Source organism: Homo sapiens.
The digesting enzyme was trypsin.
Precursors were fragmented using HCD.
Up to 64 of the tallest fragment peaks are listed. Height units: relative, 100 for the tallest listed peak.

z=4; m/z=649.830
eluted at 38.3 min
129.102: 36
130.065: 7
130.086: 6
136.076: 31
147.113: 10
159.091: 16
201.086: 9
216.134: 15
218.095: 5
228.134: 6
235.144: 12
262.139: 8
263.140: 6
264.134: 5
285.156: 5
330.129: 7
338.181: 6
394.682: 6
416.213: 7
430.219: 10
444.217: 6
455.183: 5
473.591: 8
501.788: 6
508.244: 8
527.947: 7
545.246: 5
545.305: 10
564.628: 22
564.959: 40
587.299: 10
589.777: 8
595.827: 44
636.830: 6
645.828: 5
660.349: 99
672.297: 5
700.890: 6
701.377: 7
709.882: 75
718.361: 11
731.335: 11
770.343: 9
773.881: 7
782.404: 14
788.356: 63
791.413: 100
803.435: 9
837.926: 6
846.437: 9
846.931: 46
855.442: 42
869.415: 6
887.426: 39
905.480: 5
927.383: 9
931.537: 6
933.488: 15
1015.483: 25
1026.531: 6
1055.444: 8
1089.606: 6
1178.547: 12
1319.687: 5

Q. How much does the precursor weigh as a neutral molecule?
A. A neutral mass of 2595.291 Da follows from (m/z − 1.00728) × 4.

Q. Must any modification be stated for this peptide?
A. No, none.

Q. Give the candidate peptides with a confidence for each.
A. SKAEEWGVQYVETSAKTRANVDK
Est. probability: 0.99
Could also be: none close

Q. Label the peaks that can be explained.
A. 147.113 y1; 262.139 y2; 803.435 y7; 931.537 y8; 501.788 y9²⁺; 1089.606 y10; 545.305 y10²⁺; 595.827 y11²⁺; 1319.687 y12; 660.349 y12²⁺; 709.882 y13²⁺; 473.591 y13³⁺; 791.413 y14²⁺; 527.947 y14³⁺; 855.442 y15²⁺; 933.488 y17²⁺; 1026.531 y18²⁺; 216.134 b2; 416.213 b4; 731.335 b6; 788.356 b7; 394.682 b7²⁺; 887.426 b8; 444.217 b8²⁺; 1015.483 b9; 508.244 b9²⁺; 1178.547 b10; 589.777 b10²⁺; 129.102 y1-H2O; 130.086 y1-NH3; 782.404 y14-H2O²⁺; 846.437 y15-H2O²⁺; 846.931 y15-NH3²⁺; 770.343 b7-H2O; 869.415 b8-H2O; 201.086 internal-AE; 228.134 internal-VQ; 235.144 internal-YV-CO; 263.140 internal-YV; 285.156 internal-GVQ; 330.129 internal-AEE; 136.076 imm Y; 159.091 imm W

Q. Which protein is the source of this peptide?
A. Ras-related protein Ral-B (RALB, P11234), residues 145 to 167.

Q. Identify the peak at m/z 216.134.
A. m/z 216.134 corresponds to b2, i.e. the first 2 residues (SK), charge 1+.

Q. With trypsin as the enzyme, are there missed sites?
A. No cut occurred after K2, K16 and R18, so the count is 3.